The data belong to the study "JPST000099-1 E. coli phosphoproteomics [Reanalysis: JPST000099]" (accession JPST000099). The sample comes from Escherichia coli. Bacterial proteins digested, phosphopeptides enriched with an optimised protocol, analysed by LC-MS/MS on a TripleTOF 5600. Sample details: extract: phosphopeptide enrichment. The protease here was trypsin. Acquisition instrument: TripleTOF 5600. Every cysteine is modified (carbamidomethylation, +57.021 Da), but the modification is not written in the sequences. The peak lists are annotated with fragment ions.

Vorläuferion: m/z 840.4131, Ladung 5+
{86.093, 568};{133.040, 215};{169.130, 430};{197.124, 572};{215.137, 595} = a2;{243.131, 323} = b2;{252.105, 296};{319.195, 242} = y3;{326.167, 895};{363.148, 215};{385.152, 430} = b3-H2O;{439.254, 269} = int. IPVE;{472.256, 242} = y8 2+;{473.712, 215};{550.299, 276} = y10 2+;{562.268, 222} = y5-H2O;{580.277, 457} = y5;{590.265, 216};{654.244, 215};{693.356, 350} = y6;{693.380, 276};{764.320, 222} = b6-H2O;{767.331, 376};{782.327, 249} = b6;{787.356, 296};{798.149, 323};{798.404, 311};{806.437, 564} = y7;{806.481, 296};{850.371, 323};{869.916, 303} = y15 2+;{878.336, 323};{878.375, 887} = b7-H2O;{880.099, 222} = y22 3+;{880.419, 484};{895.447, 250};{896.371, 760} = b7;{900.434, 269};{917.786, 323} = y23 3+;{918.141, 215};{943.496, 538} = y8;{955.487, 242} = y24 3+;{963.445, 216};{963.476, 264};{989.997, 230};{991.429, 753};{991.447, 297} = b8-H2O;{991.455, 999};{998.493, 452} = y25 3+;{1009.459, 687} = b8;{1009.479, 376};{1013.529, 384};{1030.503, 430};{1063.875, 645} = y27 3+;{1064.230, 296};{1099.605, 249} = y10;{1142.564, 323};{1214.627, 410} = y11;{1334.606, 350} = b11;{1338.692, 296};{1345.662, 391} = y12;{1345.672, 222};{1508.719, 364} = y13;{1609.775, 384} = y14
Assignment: ELCQNHNIPVELIQCRVNEIETYMDGVHLICTTAK [very strong, 99%]
Precursor mass error: +4.2 ppm
Bond coverage: 19 of 34
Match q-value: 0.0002
Organism: Escherichia coli
Residues whose order the peaks leave open: E1-L2, C3-H6, P9-V10, Q14-I20, G26-V27, C31-T32, T33-K35